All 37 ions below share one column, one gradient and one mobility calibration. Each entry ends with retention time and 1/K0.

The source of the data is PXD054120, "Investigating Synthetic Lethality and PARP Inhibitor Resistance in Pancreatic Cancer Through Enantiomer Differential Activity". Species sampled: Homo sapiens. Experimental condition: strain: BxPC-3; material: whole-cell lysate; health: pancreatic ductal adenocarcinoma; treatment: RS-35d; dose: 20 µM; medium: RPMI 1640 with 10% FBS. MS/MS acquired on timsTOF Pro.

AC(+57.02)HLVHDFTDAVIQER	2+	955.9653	32.6	1.139
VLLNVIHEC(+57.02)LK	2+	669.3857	33.4	1.031
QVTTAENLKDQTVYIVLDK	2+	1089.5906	37.9	1.291
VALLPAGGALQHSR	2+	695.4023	27.9	1.058
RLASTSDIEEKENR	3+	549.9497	14.9	0.823
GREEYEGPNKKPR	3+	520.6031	7.2	0.774
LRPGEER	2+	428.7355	7.2	0.806
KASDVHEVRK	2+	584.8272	4.6	0.879
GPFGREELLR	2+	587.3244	26.8	0.939
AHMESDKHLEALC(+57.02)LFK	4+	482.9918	30.2	0.833
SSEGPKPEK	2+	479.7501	6.5	0.821
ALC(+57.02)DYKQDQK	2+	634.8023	13.3	0.937
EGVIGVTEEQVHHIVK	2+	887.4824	31.7	1.147
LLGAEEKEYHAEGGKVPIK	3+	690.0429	22.5	0.955
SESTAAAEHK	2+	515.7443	5.7	0.847
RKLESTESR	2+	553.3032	6.0	0.867
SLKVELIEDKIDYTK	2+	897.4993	33.0	1.159
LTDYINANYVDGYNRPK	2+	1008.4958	31.5	1.194
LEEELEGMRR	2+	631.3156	20.8	0.942
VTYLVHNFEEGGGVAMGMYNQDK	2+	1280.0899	38.9	1.286
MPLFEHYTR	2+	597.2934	27.1	0.920
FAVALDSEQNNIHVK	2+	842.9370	30.0	1.134
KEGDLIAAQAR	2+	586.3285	17.3	0.901
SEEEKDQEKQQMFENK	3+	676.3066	14.6	0.886
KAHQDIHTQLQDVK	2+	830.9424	14.2	1.071
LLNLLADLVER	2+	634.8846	54.6	0.969
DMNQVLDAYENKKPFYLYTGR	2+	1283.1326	42.7	1.279
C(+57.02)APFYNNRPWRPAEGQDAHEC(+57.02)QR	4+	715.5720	22.6	0.946
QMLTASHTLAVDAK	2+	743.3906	24.6	1.056
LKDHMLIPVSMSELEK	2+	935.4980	36.7	1.163
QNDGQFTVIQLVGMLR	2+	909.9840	57.5	1.136
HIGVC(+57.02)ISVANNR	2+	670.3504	24.3	0.967
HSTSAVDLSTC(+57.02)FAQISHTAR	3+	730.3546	33.7	1.003
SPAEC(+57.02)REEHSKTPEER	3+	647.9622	7.4	0.862
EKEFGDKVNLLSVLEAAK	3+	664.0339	43.3	0.904
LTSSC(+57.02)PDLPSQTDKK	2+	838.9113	18.6	1.061
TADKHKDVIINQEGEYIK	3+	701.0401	21.5	0.902